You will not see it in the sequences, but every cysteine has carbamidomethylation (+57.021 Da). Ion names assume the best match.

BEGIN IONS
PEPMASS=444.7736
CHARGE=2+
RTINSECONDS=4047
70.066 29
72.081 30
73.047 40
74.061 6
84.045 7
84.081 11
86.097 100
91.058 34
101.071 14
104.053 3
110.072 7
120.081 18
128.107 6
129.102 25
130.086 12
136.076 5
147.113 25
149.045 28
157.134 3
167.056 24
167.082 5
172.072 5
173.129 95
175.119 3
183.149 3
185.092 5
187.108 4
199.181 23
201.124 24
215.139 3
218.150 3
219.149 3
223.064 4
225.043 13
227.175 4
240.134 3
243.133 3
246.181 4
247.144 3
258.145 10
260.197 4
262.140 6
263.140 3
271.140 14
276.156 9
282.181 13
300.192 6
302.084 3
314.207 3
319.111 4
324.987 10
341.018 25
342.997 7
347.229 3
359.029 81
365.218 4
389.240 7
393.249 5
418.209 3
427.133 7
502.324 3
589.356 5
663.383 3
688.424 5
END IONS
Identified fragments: 72.081 imm V, 74.061 a1, 84.045 imm E-H2O, 84.081 imm K-NH3, 86.097 imm L/I, 129.102 y1-H2O, 130.086 y1-NH3, 147.113 y1, 173.129 a2, 201.124 b2, 258.145 y2-H2O, 276.156 y2, 282.181 b3-H2O, 300.192 b3, 314.207 int(SLL), 389.240 y3, 502.324 y4, 589.356 y5, 688.424 y6
Putative peptide: TVVSLLEK (near certain)
Chemical formula: C40H73N9O13
Calculated mass: 887.5328 Da
Intensity explained: 45%
Bonds covered: 6 of 7
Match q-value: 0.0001
Precursor neutral mass: 887.533 Da
Residues whose order the peaks leave open: T1-V2

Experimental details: This sample is of Staphylococcus aureus origin. The peptides result from digestion with trypsin. Run on Q Exactive HF.